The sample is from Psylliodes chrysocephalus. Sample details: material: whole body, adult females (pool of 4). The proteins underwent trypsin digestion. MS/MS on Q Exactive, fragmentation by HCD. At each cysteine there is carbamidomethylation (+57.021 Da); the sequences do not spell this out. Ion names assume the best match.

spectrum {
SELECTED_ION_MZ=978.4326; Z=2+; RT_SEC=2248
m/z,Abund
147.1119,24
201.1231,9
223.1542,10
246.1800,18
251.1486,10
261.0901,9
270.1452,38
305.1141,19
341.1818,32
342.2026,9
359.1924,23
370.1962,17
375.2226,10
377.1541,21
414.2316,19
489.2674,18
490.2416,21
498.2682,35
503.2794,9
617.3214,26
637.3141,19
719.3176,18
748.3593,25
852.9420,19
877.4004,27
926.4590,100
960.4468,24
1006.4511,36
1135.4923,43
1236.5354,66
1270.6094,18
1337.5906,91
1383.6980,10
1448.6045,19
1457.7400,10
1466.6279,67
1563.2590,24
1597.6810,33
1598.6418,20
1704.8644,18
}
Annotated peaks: 147.1119 (y1); 201.1231 (b2); 246.1800 (y2); 261.0901 (internal ME); 270.1452 (b3-H2O); 341.1818 (b4-H2O); 359.1924 (b4); 375.2226 (y3); 490.2416 (b5); 503.2794 (y4); 617.3214 (y5); 748.3593 (y6); 877.4004 (y7); 1006.4511 (y8); 1135.4923 (y9); 1236.5354 (y10); 1337.5906 (y11); 1448.6045 (y12-H2O); 1466.6279 (y12); 1597.6810 (y13)
Peptide: LSSAMETTEEEMNQEVK - 99%
Formula: C78H130N20O34S2
Theoretical neutral mass: 1954.8500 Da
Error: +0.3 ppm
Backbone bonds with an ion: 14 of 16
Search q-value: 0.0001
Protein: Acetyl-CoA carboxylase (PSYICH_LOCUS350, A0A9P0CJ11)
Organism: Psylliodes chrysocephalus
Neutral mass: 1954.851 Da
Order not fixed by the main ion series: L1-S2, S3-A4